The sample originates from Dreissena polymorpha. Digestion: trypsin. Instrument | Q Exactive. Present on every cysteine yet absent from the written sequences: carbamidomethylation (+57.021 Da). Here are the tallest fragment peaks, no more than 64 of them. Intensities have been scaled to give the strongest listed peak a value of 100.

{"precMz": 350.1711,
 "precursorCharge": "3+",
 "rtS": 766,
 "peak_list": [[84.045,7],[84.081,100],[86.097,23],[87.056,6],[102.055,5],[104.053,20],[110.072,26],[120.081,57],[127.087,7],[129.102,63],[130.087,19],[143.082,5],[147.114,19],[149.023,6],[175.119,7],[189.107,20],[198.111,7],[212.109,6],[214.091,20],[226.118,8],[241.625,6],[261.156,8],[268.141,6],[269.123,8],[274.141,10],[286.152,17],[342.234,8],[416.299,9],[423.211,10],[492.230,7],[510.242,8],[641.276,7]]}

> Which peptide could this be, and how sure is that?
ERHSMFNK
Estimated probability: 0.99

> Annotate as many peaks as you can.
immonium E-H2O 84.045; immonium K-NH3 84.081; immonium N 87.056; a1+ 102.055; immonium M 104.053; immonium H 110.072; immonium F 120.081; y1-H2O+ 129.102; y1-NH3+ 130.087; y1+ 147.114; b3++ 212.109; y2+ 261.156; b2-H2O+ 268.141; b2-NH3+ 269.123; b2+ 286.152; b3+ 423.211; b4-H2O+ 492.230; b4+ 510.242; b5+ 641.276

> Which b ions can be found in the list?
b2, b3, b4 and b5.

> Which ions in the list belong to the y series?
y1 and y2.

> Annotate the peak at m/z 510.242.
m/z 510.242 = b4+; the first 4 residues (ERHS), charge 1+.

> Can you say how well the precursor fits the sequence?
The computed m/z is 350.1713; the error is therefore -0.5 ppm.